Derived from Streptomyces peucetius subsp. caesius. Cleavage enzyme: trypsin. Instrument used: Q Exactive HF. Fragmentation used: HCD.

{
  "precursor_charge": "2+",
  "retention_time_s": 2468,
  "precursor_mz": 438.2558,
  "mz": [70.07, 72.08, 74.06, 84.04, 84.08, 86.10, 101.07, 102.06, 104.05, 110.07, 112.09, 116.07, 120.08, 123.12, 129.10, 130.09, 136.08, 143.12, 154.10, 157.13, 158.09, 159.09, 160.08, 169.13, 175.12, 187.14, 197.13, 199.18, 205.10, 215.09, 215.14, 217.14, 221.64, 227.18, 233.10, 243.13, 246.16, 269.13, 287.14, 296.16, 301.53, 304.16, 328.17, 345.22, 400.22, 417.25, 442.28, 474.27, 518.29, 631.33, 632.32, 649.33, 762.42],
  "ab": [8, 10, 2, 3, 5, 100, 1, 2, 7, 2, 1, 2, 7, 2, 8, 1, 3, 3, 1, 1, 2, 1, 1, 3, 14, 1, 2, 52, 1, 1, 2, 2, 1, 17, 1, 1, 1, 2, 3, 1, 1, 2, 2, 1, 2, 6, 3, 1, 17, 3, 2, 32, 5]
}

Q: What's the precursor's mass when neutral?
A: 874.497 Da, which is the difference m/z − 1.00728 multiplied by 2.

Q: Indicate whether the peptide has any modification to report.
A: No, none to report.

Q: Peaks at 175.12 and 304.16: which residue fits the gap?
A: The residue mass of glutamate (E) is 129.04, which matches the gap of 129.04.

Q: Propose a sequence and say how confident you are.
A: LLMTLER
Probability: 99%

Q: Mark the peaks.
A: 175.12 y1 | 304.16 y2 | 417.25 y3 | 518.29 y4 | 649.33 y5 | 762.42 y6 | 227.18 b2 | 158.09 y1-NH3 | 287.14 y2-NH3 | 400.22 y3-NH3 | 631.33 y5-H2O | 199.18 a2 | 187.14 int TL-CO | 197.13 int TL-H2O | 205.10 int MT-CO | 215.09 int MT-H2O | 215.14 int TL | 233.10 int MT | 243.13 int LE | 74.06 imm(T) | 84.04 imm(E-H2O) | 86.10 imm(L/I) | 102.06 imm(E) | 104.05 imm(M) | 112.09 imm(R-NH3)